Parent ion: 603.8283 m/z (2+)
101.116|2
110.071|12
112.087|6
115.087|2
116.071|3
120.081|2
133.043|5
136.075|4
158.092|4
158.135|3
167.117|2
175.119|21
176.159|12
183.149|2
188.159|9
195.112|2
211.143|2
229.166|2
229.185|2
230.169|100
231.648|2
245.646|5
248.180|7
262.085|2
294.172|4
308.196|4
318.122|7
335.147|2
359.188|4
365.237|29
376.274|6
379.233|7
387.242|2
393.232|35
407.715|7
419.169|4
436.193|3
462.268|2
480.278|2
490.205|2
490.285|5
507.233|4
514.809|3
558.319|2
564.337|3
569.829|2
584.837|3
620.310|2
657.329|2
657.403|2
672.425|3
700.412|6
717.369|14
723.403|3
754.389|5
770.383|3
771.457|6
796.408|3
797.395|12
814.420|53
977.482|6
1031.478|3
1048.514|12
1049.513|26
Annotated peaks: 175.119 [y1 +R], 335.147 [y2 +C[Carbamidomethyl]], 436.193 [y3 +T], 507.233 [y4 +A], 717.369 [y6 +PL], 359.188 [y6^2+], 814.420 [y7 +P], 407.715 [y7^2+], 393.232 [b1 +[TMT6plex]-Y], 490.285 [b2 +P], 771.457 [b5 +PLA], 158.092 [y1-NH3], 318.122 [y2-NH3], 419.169 [y3-NH3], 490.205 [y4-NH3], 796.408 [y7-H2O], 797.395 [y7-NH3], 365.237 [a1], 167.117 [internal PP-CO], 183.149 [internal PL-CO], 195.112 [internal PP], 211.143 [internal PL], 262.085 [internal TC[Carbamidomethyl]], 308.196 [internal PPL], 379.233 [internal PPLA], 480.278 [internal PPLAT], 112.087 [imm R-NH3], 133.043 [imm C(cam)], 136.075 [imm Y], 230.169 [intact tag]
What it could be:
1. [TMT6plex]-YPPLATC[Carbamidomethyl]R (prob. 99%)
Chemical formula: C51[13C]4H88N13[15N]O14S; Matched intensity: 68%; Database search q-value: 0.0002; Source protein: Alkylglycerone-phosphate synthase (NEMVEDRAFT_v1g240794, A7RUJ7); Species: Nematostella vectensis; Order taken from the database: P3-L4

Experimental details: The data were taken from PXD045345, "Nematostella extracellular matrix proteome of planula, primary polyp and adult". The biological material was derived from Nematostella vectensis. Recorded for this sample: material: decellularized mesoglea (extracellular matrix). Proteins were digested with trypsin. Acquisition instrument: Q Exactive.